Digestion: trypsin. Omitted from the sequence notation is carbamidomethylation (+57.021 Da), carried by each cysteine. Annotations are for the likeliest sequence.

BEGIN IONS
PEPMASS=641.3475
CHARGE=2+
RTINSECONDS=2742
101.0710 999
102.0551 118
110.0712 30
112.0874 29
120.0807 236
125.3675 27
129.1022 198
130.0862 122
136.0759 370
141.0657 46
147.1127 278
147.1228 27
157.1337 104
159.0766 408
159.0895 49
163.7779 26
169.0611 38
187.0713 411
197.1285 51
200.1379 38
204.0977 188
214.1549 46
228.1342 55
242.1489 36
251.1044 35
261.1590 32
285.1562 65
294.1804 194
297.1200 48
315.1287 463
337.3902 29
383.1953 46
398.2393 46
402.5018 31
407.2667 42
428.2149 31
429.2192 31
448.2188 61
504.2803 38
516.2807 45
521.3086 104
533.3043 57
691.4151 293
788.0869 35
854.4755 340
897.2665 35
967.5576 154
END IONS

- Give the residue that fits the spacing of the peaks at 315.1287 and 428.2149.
  That is a gap of 113.0862, so it matches leucine or isoleucine (L/I) (residue mass 113.0841).

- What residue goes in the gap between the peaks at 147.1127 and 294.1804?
  Observed 147.0677, residue mass 147.0684, matched to phenylalanine (F).

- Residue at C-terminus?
  The residue is lysine (K).

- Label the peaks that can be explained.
  imm. Q (101.07) | imm. F (120.08) | y1-H2O (129.10) | y1-NH3 (130.09) | imm. Y (136.08) | y1 (147.11) | a2 (159.08) | b2-H2O (169.06) | b2 (187.07) | internal-LN-CO (200.14) | internal-QL-CO (214.15) | internal-LN (228.13) | internal-QL (242.15) | internal-IF (261.16) | internal-GLN (285.16) | y2 (294.18) | b3-H2O (297.12) | b3 (315.13) | internal-GLNI (398.24) | y3 (407.27) | b4 (428.21) | internal-YGLN (448.22) | y4-NH3 (504.28) | y4 (521.31) | y6 (691.42) | y7 (854.48) | y8 (967.56)

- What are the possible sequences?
  DAQLYGLNIFK
Chance of being right: 0.99

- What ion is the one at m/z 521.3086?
  For m/z 521.3086, the assignment is y4: the last 4 residues (NIFK), charge 1+.

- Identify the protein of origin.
  Chemotaxis protein CheV (B0X41_04910, A0AB36KD29, Helicobacter pylori), residues 29 to 39 (shared; other genes: 4).

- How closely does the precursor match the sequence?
  With a calculated m/z of 641.3455, the error comes to +3.1 ppm.

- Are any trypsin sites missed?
  No missed sites.